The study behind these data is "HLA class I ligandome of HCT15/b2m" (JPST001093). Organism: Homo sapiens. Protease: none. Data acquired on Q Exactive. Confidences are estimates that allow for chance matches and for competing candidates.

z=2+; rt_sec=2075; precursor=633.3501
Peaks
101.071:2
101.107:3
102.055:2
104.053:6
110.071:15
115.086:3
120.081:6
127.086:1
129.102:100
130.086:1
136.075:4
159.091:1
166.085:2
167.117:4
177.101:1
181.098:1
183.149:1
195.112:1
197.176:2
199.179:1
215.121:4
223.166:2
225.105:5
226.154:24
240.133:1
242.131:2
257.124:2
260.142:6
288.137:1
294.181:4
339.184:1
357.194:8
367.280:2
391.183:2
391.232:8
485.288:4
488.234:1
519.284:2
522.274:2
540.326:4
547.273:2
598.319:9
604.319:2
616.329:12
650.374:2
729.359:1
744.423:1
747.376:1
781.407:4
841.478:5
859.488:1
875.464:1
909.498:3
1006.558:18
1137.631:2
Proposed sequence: KMPKMKMPKF
Posterior probability: 99%
Mods: none; Calculated mass: 1264.6858 Da; Explained intensity: 33%; Cleavages seen: 8 of 9; Protein: Neuroblast differentiation-associated protein AHNAK (AHNAK, Q09666); Taxon: Homo sapiens; Measured neutral mass: 1264.686 Da
Identified fragments:
166.085: y1
294.181: y2
391.232: y3
522.274: y4
781.407: y6
909.498: y7
1006.558: y8
260.142: b2
357.194: b3
485.288: b4
616.329: b5
744.423: b6
875.464: b7
242.131: b2-H2O
339.184: b3-H2O
598.319: b5-H2O
101.107: a1
391.183: internal MKM
488.234: internal MPKM
104.053: immonium M
120.081: immonium F